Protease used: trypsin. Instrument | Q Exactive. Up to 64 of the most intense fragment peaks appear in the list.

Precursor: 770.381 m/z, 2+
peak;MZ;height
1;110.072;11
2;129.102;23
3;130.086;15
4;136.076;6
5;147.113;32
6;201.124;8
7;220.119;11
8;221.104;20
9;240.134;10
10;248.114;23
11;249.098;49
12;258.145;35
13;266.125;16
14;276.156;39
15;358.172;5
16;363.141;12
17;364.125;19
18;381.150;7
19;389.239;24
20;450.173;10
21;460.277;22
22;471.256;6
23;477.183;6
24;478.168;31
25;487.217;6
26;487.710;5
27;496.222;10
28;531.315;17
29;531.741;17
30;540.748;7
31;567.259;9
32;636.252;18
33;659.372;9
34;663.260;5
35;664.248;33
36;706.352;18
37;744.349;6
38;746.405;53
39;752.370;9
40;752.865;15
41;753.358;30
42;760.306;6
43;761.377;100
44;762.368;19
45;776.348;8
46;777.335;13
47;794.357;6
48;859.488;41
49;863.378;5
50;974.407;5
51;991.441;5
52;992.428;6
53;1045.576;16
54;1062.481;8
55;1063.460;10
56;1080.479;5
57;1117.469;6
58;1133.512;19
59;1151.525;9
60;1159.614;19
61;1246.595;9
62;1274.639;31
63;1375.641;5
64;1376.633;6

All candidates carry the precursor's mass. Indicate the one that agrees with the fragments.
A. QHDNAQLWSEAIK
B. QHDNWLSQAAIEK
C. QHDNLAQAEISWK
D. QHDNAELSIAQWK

Candidate B: QHDNWLSQAAIEK. Matched b and y fragment ions: 10 for A, 18 for B, 7 for C and 7 for D.

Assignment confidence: confident
Explained peaks:
imm. H 110.07
y1-18 129.10
y1-17 130.09
y1 147.11
internal LS 201.12
b2-18 248.11
b2-17 249.10
y2-18 258.15
b2 266.13
y2 276.16
internal SQAA 358.17
b3-18 363.14
b3-17 364.13
b3 381.15
y3 389.24
y4 460.28
b4-18 477.18
b4-17 478.17
b8-18(2+) 496.22
y5 531.32
b9-18(2+) 531.74
b9(2+) 540.75
b10-18(2+) 567.26
y6 659.37
b5-18 663.26
b5-17 664.25
y12(2+) 706.35
y7 746.41
precursor-18(2+) 761.38
b6-18 776.35
b6-17 777.34
b6 794.36
y8 859.49
b7-18 863.38
b8-18 991.44
b8-17 992.43
y9 1045.58
b9-18 1062.48
b9-17 1063.46
b9 1080.48
b10-18 1133.51
b10 1151.53
y10 1159.61
b11-18 1246.60
y11 1274.64
b12-18 1375.64
b12-17 1376.63